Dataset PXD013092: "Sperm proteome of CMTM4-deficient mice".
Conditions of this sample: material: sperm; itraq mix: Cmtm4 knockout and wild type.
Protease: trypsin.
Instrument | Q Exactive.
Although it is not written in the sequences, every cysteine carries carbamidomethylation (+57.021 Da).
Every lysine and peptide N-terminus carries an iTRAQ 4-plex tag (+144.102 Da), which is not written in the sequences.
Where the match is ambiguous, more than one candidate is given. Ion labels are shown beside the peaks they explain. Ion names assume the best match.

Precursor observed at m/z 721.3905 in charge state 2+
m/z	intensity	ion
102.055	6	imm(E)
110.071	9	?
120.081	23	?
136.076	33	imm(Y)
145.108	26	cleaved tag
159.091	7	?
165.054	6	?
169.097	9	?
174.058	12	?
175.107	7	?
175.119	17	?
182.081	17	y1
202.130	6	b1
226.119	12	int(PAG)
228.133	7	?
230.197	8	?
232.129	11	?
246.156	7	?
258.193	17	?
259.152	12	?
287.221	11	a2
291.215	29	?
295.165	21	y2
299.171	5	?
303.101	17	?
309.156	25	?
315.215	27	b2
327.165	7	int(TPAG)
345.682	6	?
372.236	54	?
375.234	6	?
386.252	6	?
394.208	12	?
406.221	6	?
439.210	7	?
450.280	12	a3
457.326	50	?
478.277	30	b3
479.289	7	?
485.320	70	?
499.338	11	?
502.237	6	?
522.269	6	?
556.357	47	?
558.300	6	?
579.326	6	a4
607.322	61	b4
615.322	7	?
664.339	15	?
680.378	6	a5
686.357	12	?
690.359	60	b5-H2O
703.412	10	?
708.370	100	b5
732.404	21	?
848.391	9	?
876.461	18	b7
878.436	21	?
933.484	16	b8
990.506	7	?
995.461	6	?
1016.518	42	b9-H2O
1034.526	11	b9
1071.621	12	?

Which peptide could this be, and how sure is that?
GIYETPAGTILY
ID confidence: 99%

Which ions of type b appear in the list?
b1, b2, b3, b4, b5, b7, b8 and b9.